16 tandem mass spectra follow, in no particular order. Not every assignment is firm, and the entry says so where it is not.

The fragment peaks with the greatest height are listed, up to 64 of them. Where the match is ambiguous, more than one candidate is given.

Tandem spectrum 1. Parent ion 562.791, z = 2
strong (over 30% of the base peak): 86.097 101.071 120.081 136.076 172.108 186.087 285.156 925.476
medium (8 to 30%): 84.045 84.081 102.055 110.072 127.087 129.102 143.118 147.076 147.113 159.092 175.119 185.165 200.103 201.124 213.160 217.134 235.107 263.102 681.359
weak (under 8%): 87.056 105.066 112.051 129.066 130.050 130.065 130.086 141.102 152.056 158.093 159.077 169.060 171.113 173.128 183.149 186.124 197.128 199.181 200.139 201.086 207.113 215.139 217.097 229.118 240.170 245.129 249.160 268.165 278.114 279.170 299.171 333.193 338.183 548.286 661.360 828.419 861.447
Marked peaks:
- 175.119: y1 +R
- 338.183: y2 +Y
- 681.359: y5 +TLE
- 828.419: y6 +F
- 925.476: y7 +P
- 129.066: b1 +[+57.0215]-A
- 200.103: b2 +A
- 158.093: y1-NH3
- 101.071: a1
- 172.108: a2
- 197.128: internal TL-H2O
- 215.139: internal TL
- 217.134: internal PF-CO
- 245.129: internal PF
- 84.045: imm E-H2O
- 86.097: imm L/I
- 102.055: imm E
- 120.081: imm F
- 136.076: imm Y
Best hit: [+57.0215]-AAPFTLEYR - more likely than not

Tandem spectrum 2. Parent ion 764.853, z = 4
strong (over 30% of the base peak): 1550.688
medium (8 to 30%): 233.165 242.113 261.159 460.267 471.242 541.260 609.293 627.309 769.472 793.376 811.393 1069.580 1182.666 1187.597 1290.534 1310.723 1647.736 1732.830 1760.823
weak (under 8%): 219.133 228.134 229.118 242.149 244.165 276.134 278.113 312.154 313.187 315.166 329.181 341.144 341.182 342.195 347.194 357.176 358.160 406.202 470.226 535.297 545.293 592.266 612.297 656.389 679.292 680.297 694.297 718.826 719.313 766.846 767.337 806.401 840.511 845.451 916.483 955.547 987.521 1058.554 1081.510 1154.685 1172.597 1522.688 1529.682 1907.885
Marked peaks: no ion series assigned
Best hit: unidentified

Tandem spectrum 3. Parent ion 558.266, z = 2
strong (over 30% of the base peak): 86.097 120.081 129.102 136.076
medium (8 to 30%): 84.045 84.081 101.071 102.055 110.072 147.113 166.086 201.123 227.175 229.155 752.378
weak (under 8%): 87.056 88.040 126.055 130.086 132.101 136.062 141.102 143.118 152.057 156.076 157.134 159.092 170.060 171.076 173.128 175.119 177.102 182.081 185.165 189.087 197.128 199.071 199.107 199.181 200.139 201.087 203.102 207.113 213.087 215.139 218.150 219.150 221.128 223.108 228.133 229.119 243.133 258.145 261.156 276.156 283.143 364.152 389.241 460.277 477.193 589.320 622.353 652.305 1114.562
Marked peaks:
- 147.113: y1 +K
- 276.156: y2 +E
- 389.241: y3 +L
- 460.277: y4 +A
- 589.320: y5 +E
- 752.378: y6 +Y
- 364.152: b3 +ESF
- 129.102: y1-H2O
- 130.086: y1-NH3
- 258.145: y2-H2O
- 199.071: b2-H2O
- 102.055: a1
- 189.087: a2
- 201.087: internal EA
- 215.139: internal LE-CO
- 243.133: internal LE
- 84.045: imm E-H2O
- 84.081: imm K-NH3
- 86.097: imm L/I
- 120.081: imm F
- 136.076: imm Y
Best hit: ESFYEALEK - highly likely
Residues the ladder does not order: E1-F3

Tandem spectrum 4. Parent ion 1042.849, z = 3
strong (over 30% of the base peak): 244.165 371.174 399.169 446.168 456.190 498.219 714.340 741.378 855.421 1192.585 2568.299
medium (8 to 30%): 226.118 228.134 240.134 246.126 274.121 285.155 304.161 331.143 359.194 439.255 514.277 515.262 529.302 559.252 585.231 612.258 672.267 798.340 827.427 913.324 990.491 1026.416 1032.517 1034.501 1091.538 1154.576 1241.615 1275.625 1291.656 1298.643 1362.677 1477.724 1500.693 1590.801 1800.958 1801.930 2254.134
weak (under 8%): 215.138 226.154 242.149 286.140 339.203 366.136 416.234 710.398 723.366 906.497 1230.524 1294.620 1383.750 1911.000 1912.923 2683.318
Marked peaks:
- 514.277: y5
- 710.398: y7 +PV
- 1032.517: y10 +HNA
- 1275.625: y12 +N[+0.9840]Q
- 1912.923: y17
- 1192.585: y22^2
- 2568.299: y24 +PS
- 2683.318: y25 +D
- 274.121: b2 +IC[+57.0215]
- 331.143: b3 +G
- 559.252: b5 +LD
- 1298.643: b24-NH3^2
- 246.126: a2
Best hit: IC[+57.0215]GLDPSSTLGIYFEVVN[+0.9840]QHNAPVPQGGR - about even; or IC[+57.0215]GLDPSSTLGIYFEVVNQ[+0.9840]HNAPVPQGGR - less likely; or IC[+57.0215]GLDPSSTLGIYFEVVNQHN[+0.9840]APVPQGGR - less likely
The fragments leave the site open.

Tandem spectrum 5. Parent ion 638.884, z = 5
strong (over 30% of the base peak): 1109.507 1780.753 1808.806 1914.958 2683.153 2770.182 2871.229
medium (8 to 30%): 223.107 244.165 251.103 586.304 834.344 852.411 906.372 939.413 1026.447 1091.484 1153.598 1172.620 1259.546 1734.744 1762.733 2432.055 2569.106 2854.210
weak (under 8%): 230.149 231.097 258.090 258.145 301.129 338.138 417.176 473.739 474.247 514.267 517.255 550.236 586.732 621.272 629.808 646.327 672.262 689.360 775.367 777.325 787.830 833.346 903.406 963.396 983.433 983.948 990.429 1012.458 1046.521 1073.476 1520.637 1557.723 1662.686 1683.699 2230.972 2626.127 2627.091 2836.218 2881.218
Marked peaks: no ion series assigned
Best hit: unassigned

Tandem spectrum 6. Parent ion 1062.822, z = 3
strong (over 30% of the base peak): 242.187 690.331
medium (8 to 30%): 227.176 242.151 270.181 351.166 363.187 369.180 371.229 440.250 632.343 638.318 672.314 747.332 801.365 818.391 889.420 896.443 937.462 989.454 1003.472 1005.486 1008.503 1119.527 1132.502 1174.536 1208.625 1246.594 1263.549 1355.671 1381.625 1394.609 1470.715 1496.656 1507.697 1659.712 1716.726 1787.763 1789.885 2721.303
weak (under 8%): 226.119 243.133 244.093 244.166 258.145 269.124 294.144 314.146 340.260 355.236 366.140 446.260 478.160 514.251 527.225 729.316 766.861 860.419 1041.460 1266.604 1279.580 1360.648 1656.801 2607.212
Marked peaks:
- 363.187: y3 +SEK
- 690.331: y6 +PTE
- 818.391: y7 +Q
- 889.420: y8 +A
- 1003.472: y9 +N
- 1132.502: y10 +E
- 1279.580: y11 +F
- 1394.609: y12 +D
- 1507.697: y13 +L
- 270.181: b2 +[+57.0215]-VL
- 371.229: b3 +T
- 747.332: b6 +C[+57.0215]TD
- 860.419: b7 +L
- 989.454: b8 +E
- 1174.536: b10 +QG
- 258.145: y2-H2O
- 672.314: y6-H2O
- 801.365: y7-NH3
- 729.316: b6-H2O
- 242.187: a2
- 226.119: internal QP
- 243.133: internal LE
- 244.093: internal EN
- 269.124: internal GPN
- 314.146: internal NAQ
- 478.160: internal TC[+57.0215]TD
Best hit: [+57.0215]-VLTC[+57.0215]TDLEQGPNFFLDFENAQPTESEK - more likely than not

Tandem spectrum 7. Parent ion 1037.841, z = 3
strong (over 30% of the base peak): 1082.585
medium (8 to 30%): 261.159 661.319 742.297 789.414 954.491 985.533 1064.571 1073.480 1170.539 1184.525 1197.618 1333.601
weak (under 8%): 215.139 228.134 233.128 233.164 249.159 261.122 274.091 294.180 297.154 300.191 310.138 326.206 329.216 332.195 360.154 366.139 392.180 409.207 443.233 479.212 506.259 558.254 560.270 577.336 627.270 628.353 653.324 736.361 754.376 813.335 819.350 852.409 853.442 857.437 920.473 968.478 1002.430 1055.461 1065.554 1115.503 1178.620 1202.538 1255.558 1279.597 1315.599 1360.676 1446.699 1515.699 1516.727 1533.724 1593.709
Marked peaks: no ion series assigned
Best hit: not identified

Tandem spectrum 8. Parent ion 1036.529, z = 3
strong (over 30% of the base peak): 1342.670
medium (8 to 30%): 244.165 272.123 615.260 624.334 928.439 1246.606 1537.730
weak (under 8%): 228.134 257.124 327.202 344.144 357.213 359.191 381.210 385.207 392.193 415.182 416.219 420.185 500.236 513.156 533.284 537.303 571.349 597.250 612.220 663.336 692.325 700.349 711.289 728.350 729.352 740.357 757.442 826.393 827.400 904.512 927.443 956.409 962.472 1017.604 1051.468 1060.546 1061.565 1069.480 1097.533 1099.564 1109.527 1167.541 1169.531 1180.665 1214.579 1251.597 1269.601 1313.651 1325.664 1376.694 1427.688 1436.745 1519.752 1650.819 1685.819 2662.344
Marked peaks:
- 244.165: y2 +PK
- 359.191: y3 +D
- 571.349: y5 +IV
- 757.442: y7 +SV
- 904.512: y8 +F
- 1017.604: y9 +L
- 1180.665: y10 +Y
- 1214.579: b11
- 1313.651: b12 +V
- 1427.688: b13 +N
- 1325.664: b24^2
- 327.202: y6-NH3^2
- 1167.541: b21-NH3^2
Best hit: FDGNTLQTTHVVNLGSN[+0.9840]QYLFSVIVDPK - about even; or FDGNTLQTTHVVNLGSNQ[+0.9840]YLFSVIVDPK - less likely; or FDGNTLQTTHVVN[+0.9840]LGSNQYLFSVIVDPK - less likely
The fragments leave the site open.

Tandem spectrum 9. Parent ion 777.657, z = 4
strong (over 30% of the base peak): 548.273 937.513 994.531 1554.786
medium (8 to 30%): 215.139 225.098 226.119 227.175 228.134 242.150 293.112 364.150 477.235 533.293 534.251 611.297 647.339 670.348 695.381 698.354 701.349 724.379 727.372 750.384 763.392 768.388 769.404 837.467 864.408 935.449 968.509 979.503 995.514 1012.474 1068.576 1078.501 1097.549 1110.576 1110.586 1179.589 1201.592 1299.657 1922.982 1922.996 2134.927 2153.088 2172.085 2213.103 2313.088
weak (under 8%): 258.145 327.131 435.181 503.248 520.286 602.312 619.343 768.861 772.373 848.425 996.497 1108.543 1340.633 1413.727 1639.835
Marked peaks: no ion series assigned
Best hit: unidentified

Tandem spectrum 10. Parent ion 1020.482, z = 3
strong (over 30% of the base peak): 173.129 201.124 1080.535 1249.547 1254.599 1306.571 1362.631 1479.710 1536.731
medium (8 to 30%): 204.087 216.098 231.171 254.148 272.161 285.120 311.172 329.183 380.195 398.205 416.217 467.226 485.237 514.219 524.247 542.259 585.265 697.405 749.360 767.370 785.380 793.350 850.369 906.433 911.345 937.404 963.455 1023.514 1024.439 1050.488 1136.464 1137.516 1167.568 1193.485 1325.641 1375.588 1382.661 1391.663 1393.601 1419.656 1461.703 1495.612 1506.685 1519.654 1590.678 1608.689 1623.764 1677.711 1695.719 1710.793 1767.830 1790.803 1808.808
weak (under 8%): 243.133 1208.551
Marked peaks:
- 585.265: y10^2
- 1325.641: y11 +R
- 1382.661: y12 +G
- 749.360: y13^2 +N[+0.9840]
Best hit: EDGQEYAQVIKMLGN[+0.9840]GRLEAMC[+57.0215]FDGVK - about even; or ATDPNEC[+57.0215]IIC[+57.0215]HRVLSC[+57.0215]QSALKMHYR - less likely

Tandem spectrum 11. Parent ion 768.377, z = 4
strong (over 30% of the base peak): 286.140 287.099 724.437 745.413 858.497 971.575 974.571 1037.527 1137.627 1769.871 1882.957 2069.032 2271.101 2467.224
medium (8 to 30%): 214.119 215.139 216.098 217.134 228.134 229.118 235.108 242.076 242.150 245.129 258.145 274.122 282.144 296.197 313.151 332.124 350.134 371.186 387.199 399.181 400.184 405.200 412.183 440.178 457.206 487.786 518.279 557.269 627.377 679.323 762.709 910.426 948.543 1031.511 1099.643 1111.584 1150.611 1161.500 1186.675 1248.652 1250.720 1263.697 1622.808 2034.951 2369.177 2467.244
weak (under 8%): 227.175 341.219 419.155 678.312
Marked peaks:
- 627.377: y5
- 724.437: y6 +P
- 1111.584: y9 +YSH
- 1248.652: y10 +H
- 1622.808: y13 +STW
- 1769.871: y14 +F
- 1882.957: y15 +L
- 2069.032: y16 +W
- 2271.101: y18 +SD
- 2467.224: y20 +PV
- 287.099: b2 +[+57.0215]-DN
- 400.184: b3 +L
- 457.206: b4 +G
- 440.178: b4-NH3
Best hit: [+57.0215]-DNLGFPVSDWLFSTWHYSHPPLLER - about even; or D[+57.0215]NLGFPVSDWLFSTWHYSHPPLLER - less likely
The fragments leave the site open.

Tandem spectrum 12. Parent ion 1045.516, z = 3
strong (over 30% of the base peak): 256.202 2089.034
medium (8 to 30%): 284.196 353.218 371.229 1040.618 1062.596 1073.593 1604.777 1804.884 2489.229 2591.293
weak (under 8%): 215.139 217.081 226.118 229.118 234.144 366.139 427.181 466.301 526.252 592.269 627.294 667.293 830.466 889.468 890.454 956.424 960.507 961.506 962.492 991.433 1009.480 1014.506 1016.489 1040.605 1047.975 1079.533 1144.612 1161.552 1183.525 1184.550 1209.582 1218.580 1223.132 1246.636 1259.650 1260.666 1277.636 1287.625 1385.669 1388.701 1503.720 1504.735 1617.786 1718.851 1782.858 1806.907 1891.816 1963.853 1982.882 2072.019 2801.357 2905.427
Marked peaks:
- 234.144: y2 +SK
- 830.466: y8
- 1040.605: y10 +PI
- 2591.293: y24
- 229.118: b2 +EV
- 991.433: b18^2
- 1047.975: b19^2 +L
- 1287.625: y24-NH3^2
- 427.181: b4-H2O
- 526.252: b5-H2O
- 627.294: b6-H2O
- 1963.853: b18-H2O
Best hit: EVESVTPEHC[+57.0215]IFASNTSALPINQIAAVSK plus a sodium ion in place of a proton (+21.982 Da), site not determined - about even

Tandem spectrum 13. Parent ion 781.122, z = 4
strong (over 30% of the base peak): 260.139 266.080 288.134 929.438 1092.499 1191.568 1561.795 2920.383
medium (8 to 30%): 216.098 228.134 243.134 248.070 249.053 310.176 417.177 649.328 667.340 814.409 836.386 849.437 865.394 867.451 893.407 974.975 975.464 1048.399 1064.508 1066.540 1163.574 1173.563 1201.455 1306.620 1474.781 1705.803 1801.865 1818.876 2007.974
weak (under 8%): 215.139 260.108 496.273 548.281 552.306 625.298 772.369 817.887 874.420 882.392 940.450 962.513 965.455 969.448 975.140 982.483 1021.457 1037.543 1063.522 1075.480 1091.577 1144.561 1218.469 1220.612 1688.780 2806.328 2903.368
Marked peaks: no ion series assigned
Best hit: no reliable match

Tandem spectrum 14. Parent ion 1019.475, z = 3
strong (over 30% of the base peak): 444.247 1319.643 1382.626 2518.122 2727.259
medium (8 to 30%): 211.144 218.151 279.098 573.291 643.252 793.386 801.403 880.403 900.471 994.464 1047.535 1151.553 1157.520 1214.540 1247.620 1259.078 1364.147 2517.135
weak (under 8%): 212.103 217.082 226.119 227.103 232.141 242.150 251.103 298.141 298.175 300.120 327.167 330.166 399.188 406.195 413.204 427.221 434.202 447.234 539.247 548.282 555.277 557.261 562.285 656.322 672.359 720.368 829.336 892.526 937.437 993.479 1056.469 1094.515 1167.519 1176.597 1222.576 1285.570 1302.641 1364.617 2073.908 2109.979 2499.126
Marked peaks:
- 218.151: y2 +AK
- 444.247: y4 +PE
- 573.291: y5 +E
- 672.359: y6 +V
- 801.403: y7 +E
- 900.471: y8 +V
- 1047.535: y9 +F
- 1247.620: y11 +AE
- 2517.135: y24
- 1259.078: y24^2
- 2727.259: y26 +PL
- 1364.147: y26^2
- 330.166: b3 +SLE
- 427.221: b4 +P
- 555.277: y5-H2O
- 2499.126: y24-H2O
- 242.150: internal GAL
- 298.141: internal PEA
- 298.175: internal LPS
Best hit: SLEPLPSSGTDFGALGEEAEFVEVEPEAK with a sodium ion in place of a proton (+21.982 Da) (unlocalised) - about even

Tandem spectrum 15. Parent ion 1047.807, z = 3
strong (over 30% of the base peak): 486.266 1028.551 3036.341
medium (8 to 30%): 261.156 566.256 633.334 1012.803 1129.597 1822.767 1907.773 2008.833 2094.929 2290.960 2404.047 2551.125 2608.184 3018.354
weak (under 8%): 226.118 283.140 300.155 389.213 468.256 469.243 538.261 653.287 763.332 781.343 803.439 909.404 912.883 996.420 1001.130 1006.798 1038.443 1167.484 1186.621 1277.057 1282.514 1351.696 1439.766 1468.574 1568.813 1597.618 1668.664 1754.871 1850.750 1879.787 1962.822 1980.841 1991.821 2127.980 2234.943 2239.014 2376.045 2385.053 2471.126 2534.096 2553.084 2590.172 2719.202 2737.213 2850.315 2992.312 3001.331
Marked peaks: no ion series assigned
Best hit: not identified

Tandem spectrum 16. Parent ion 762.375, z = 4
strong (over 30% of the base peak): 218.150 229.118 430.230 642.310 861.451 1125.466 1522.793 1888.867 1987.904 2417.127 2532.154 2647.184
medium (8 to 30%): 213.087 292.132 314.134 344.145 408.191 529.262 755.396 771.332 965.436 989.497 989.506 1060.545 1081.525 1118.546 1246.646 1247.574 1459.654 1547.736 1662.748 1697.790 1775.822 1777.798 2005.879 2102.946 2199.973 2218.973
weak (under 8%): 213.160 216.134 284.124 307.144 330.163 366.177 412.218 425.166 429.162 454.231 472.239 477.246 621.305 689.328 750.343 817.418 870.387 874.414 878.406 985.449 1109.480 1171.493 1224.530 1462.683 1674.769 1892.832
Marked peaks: no ion series assigned
Best hit: no peptide assigned

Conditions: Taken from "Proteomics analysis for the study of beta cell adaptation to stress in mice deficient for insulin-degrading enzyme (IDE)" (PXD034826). This sample is of Mus musculus origin. The enzyme used for digestion was trypsin. The mass spectrometer used for acquisition was timsTOF. Charge deconvolution was applied to those fragments whose charge was readable.